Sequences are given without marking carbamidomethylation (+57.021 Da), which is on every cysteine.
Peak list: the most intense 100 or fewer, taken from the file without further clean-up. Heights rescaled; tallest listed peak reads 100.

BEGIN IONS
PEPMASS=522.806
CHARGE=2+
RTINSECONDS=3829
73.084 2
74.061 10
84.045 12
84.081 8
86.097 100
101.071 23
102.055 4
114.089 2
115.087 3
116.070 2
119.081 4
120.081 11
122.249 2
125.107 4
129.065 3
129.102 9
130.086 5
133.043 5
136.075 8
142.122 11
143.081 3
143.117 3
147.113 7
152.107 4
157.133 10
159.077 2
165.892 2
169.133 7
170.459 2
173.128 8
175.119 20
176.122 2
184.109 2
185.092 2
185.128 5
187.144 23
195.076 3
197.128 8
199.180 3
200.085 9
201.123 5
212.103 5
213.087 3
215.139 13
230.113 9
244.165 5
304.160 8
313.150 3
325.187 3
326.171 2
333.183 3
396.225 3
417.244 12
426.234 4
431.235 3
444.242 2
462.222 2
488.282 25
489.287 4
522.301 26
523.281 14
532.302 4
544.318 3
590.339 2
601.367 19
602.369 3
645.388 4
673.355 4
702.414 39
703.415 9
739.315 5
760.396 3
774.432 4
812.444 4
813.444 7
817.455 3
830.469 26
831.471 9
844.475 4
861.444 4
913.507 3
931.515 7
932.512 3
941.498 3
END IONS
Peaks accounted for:
175.12,y1
304.16,y2
417.24,y3
488.28,y4
601.37,y5
702.41,y6
830.47,y7
931.52,y8
215.14,b2
444.24,b4
813.44,y7-NH3
913.51,y8-H2O
197.13,b2-H2O
325.19,b3-H2O
326.17,b3-NH3
426.23,b4-H2O
187.14,a2
212.10,internal TQ-H2O
230.11,internal TQ
74.06,imm(T)
84.05,imm(E-H2O)
86.10,imm(L/I)
101.07,imm(Q)
102.06,imm(E)
176.12,y1 iso1
489.29,y4 iso1
602.37,y5 iso1
703.42,y6 iso1
831.47,y7 iso1
932.51,y8 iso1
Sequences that fit:
* LTQTLAIER - 99%
Molecular formula: C45H81N13O15
Calculated mass: 1043.5975 Da
Share of listed intensity explained: 61%
Looks chimeric with: ALTSELANAR, charge 2, m/z 523.29; its peaks: b2 185.13, y4 431.24, y5 544.32, y7 760.40, y8 861.44

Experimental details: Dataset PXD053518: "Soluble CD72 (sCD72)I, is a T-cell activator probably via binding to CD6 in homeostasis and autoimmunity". The specimen is from Homo sapiens. The sample: material: activated CD4+ T cells; clinical group: healthy; extract: anti-V5 immunoprecipitation, in-gel tryptic digest. Proteins were subjected to digestion with trypsin. Mass spectrometer: Q Exactive HF. Fragmentation method: HCD.